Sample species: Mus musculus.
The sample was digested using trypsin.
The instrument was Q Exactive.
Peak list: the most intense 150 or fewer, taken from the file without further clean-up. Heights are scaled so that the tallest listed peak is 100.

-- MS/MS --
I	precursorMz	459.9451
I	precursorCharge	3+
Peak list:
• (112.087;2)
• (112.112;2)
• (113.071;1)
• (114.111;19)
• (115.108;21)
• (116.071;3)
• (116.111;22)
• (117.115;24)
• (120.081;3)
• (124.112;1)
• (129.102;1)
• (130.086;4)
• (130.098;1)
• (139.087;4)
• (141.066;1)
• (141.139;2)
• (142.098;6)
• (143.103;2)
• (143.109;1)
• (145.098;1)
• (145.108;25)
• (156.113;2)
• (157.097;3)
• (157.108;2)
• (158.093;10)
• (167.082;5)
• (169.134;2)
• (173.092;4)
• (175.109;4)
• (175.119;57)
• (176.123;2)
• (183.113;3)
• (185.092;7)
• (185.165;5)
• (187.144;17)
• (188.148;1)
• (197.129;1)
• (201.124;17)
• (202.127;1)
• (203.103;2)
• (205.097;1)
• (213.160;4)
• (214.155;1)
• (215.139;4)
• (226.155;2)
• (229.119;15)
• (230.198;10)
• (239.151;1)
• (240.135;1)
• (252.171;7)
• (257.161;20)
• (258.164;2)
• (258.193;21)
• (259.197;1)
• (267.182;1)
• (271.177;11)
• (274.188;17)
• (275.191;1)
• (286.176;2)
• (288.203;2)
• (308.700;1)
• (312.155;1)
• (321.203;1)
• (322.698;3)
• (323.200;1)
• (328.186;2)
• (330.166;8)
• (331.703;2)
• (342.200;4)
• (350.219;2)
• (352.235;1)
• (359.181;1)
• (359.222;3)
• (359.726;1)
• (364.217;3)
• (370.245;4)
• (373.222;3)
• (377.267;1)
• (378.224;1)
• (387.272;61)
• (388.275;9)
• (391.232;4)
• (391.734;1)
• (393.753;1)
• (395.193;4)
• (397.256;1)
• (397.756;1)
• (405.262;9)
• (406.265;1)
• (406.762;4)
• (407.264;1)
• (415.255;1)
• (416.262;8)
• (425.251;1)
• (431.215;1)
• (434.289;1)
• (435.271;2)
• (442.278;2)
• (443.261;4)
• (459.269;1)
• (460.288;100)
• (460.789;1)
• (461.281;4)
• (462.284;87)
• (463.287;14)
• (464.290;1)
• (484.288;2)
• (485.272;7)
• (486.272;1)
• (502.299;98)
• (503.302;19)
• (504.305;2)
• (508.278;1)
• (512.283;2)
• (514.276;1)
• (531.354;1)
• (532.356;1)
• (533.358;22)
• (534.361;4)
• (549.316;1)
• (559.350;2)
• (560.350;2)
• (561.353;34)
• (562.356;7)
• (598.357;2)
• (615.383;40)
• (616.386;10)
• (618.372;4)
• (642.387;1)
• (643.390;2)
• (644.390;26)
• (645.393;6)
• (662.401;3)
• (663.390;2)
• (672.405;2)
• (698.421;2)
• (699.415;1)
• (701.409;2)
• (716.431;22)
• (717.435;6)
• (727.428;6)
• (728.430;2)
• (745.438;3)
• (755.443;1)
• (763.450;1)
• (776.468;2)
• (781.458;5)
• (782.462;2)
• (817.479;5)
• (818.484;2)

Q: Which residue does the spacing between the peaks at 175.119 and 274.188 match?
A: Measured gap 99.069 versus residue mass 99.068: a match to valine (V).

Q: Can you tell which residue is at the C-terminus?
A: Arginine [R].

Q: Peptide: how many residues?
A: Its length is 11 residues.

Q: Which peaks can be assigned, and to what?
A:
112.087,imm(R-NH3)
114.111,tag reporter
115.108,tag reporter
116.111,tag reporter
117.115,tag reporter
120.081,imm(F)
129.102,int. GV-CO
145.108,tag ion
157.097,int. GV
157.108,y1-H2O
158.093,y1-NH3
175.109,int. TT-CO
175.119,y1
176.123,y1 isotope
183.113,int. VT-H2O
185.092,int. TT-H2O
185.165,int. IV-CO
187.144,int. TL-CO
188.148,int. TL-CO isotope
197.129,int. TL-H2O
201.124,int. VT
202.127,int. VT isotope
203.103,int. TT
205.097,int. FG
213.160,int. IV
215.139,int. TL
229.119,int. LD
230.198,a1
257.161,y2-NH3
258.164,y2-NH3 isotope
258.193,b1
259.197,b1 isotope
274.188,y2
275.191,y2 isotope
312.155,int. TLD-H2O
328.186,int. DIV
330.166,int. TLD
342.200,int. LDI
370.245,y3-NH3
377.267,a2
387.272,y3
388.275,y3 isotope
405.262,b2
406.265,b2 isotope
415.255,int. VTTL
431.215,int. TTLD
434.289,a3
462.284,b3
463.287,b3 isotope
464.290,b3 2nd isotope
484.288,y4-H2O
485.272,y4-NH3
486.272,y4-NH3 isotope
502.299,y4
503.302,y4 isotope
504.305,y4 2nd isotope
533.358,a4
534.361,a4 isotope
561.353,b4
562.356,b4 isotope
598.357,y5-NH3
615.383,y5
616.386,y5 isotope
644.390,b5-H2O
645.393,b5-H2O isotope
662.401,b5
698.421,y6-H2O
716.431,y6
717.435,y6 isotope
745.438,b6-H2O
763.450,b6
817.479,y7
818.484,y7 isotope

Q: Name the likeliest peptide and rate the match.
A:
  (itraq4)-IFGVTTLDIVR - firm

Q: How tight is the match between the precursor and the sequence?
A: Compared with the calculated m/z (459.9456), the error amounts to -1.1 ppm.